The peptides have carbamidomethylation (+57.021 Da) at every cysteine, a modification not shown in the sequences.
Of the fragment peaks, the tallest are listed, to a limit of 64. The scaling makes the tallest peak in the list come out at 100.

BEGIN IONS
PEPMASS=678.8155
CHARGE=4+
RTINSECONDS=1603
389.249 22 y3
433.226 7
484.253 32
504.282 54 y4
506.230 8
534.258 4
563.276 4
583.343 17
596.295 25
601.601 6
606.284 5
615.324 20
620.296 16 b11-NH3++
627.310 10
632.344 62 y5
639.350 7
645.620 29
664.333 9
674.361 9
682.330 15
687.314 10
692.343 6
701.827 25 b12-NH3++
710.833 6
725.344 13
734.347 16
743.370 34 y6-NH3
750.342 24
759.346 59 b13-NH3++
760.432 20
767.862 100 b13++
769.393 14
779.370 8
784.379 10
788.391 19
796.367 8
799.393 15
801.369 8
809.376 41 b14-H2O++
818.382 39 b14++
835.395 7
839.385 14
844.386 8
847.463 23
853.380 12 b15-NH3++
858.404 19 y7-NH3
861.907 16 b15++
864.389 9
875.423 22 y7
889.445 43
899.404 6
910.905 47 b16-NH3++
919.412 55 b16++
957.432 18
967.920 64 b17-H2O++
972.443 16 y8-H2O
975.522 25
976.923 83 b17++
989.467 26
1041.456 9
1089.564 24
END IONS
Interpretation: QTDGDRWRGLAYDTSDDQQDITR (confidence 90%)
Modifications: none | Elemental formula: C111H170N36O44 | Backbone bonds with an ion: 8 of 22

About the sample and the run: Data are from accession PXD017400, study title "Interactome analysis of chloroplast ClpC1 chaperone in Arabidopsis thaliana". The sample derives from Arabidopsis thaliana. The peptides result from digestion with trypsin. The mass spectrometer used for acquisition was Q Exactive.